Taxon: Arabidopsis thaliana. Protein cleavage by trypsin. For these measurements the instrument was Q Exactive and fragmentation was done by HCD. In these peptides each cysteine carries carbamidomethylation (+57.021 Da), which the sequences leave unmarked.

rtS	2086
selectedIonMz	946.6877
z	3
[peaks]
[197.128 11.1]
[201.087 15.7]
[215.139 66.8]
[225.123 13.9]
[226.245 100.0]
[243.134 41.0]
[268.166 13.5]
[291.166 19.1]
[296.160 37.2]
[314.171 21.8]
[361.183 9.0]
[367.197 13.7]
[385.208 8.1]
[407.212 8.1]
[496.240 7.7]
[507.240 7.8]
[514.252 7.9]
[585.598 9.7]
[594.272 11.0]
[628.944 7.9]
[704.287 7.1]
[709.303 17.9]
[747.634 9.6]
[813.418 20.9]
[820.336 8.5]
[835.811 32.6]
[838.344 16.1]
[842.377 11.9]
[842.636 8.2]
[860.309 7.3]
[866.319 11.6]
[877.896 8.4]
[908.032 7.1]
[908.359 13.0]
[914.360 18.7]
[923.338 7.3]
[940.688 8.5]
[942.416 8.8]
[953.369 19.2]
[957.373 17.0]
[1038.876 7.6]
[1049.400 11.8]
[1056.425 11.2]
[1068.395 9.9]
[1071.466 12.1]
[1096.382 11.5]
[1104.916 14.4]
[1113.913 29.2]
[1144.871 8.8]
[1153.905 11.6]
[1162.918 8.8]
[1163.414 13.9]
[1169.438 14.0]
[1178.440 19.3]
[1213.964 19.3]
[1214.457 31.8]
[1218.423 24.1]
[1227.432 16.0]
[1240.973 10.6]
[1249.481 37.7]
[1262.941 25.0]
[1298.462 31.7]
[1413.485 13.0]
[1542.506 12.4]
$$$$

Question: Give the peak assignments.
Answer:
mz,ion
291.166,y3
507.240,y5
594.272,y6
709.303,y7
838.344,y8
953.369,y9
1068.395,y10
1298.462,y12
1413.485,y13
1542.506,y14
835.811,y15^2+
957.373,y18^2+
1162.918,y21^2+
1227.432,y22^2+
1262.941,y23^2+
243.134,b2
314.171,b3
385.208,b4
514.252,b5
820.336,y8-18
1049.400,y20-98^2+
1113.913,y21-98^2+
1153.905,y21-18^2+
1178.440,y22-98^2+
1218.423,y22-18^2+
1213.964,y23-98^2+
1249.481,y24-98^2+
225.123,b2-18
296.160,b3-18
367.197,b4-18
496.240,b5-18
704.287,b13-18^2+
215.139,a2
940.688,precursor-18^3+
201.087,internal-AE
1163.414,y21^2+ isotope
1214.457,y23-98^2+ isotope

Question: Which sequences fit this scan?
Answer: {"ELAAEES[Phospho]DGSVKEDDDDDEDSSESGK": "95%"}

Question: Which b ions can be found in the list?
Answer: b2, b3, b4 and b5.